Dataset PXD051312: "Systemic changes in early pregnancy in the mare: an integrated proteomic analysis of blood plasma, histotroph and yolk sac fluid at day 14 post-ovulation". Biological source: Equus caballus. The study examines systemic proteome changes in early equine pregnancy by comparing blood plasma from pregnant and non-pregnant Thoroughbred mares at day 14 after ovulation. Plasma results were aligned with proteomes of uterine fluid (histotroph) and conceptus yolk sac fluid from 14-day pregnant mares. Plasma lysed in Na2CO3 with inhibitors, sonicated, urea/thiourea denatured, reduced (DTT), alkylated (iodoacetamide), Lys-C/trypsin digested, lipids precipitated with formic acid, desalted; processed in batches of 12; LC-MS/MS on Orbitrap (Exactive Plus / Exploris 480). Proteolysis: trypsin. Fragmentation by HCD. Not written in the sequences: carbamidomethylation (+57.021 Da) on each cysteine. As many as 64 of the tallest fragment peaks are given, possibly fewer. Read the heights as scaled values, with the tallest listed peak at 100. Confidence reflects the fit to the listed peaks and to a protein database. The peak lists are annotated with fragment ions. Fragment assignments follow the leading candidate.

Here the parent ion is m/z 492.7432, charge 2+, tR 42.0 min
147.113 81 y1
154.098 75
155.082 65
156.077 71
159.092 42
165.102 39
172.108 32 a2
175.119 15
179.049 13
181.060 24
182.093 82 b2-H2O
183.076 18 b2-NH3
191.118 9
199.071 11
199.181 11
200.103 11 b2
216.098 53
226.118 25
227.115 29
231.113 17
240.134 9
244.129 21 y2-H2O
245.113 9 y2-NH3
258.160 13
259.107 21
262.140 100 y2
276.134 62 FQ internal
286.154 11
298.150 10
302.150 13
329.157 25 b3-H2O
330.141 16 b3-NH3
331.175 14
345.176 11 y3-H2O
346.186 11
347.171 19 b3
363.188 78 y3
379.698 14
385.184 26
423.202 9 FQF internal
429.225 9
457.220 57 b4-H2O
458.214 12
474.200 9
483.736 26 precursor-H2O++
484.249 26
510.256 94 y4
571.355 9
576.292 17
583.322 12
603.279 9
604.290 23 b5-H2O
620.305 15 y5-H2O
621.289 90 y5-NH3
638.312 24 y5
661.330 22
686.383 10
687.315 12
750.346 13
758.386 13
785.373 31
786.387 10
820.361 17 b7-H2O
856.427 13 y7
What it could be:
1. QAFQFTDK (99%)
PTMs: none; Formula: C45H65N11O14; Monoisotopic mass: 983.4712 Da; Mass error: +0.6 ppm; Matched intensity: 52%; Backbone bonds with an ion: 7 of 7; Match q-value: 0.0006; Measured neutral mass: 983.472 Da; Termini: one end was not made by the enzyme; Residues whose order the peaks leave open: none